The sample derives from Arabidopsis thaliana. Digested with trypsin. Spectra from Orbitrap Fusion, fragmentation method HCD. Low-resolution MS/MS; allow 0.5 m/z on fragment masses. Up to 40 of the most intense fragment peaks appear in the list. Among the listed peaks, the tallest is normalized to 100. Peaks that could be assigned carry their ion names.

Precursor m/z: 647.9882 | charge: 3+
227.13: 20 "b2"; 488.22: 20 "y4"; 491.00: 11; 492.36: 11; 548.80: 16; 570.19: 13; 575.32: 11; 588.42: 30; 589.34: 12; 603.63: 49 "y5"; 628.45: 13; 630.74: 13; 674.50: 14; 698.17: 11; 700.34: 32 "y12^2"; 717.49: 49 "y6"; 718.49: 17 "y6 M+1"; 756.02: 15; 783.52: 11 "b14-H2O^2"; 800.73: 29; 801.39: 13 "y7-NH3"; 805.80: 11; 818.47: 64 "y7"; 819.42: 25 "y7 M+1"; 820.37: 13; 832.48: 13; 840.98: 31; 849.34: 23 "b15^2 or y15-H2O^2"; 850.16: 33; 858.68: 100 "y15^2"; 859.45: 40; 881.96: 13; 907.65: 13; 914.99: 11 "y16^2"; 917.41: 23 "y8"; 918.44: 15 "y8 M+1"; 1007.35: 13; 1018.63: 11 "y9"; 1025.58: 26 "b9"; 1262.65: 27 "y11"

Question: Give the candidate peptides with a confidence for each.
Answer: LISTQHDETVTNDEIAR
Confidence: confident

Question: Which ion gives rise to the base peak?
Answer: At m/z 858.68 the ion is y15^2, which denotes the last 15 residues (STQHDETVTNDEIAR), charge 2+.

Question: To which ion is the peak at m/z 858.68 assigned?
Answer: The signal at m/z 858.68 corresponds to y15^2, namely the last 15 residues (STQHDETVTNDEIAR), charge 2+.

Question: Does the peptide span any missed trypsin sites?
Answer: Count: 0.

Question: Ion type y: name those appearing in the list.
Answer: y4, y5, y6, y7, y8, y9, y11, y12, y15 and y16.